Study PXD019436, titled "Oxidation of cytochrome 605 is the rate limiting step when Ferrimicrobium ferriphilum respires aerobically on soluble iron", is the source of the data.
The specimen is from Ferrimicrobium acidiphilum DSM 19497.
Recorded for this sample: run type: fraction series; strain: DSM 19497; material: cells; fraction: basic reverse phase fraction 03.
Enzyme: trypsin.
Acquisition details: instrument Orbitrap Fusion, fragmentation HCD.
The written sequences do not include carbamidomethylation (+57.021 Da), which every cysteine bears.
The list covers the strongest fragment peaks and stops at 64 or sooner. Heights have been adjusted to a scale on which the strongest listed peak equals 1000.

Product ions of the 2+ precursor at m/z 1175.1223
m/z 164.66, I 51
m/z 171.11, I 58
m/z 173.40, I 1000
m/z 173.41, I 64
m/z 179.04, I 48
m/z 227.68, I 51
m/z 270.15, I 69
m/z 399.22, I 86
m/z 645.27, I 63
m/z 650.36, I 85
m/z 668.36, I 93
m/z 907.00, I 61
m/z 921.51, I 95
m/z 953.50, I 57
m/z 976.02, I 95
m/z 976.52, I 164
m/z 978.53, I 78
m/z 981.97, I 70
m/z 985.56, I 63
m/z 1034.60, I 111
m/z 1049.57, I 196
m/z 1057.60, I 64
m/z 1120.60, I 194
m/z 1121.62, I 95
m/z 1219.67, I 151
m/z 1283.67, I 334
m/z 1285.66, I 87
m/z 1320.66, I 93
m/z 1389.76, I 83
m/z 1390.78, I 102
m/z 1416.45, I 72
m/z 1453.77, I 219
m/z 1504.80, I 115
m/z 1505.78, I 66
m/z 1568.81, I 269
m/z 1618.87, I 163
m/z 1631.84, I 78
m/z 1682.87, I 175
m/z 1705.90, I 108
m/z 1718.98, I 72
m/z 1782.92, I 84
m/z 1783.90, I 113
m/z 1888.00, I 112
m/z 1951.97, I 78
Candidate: VALDPATLDGIYAATM(ox)SIELLR
Est. probability: 0.99
Molecular formula: C104H173N25O34S | Calculated mass: 2348.2297 Da | Mass error: +0.1 ppm | Explained intensity: 42% | Cleavages seen: 11 of 21 | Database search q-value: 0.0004 | Organism: Ferrimicrobium acidiphilum | Order taken from the database: V1-A2, L3-D4, P5-A6, T15-R22
Interpreted peaks: 978.53 -> y8; 1049.57 -> y9; 1120.60 -> y10; 1283.67 -> y11; 1453.77 -> y13; 1568.81 -> y14; 1782.92 -> y16; 976.02 -> y18++; 171.11 -> b2; 399.22 -> b4; 668.36 -> b7; 953.50 -> b10; 1219.67 -> y11-CH4SO; 1504.80 -> y14-CH4SO; 650.36 -> b7-H2O; 270.15 -> internal PAT; 976.52 -> y18++ iso1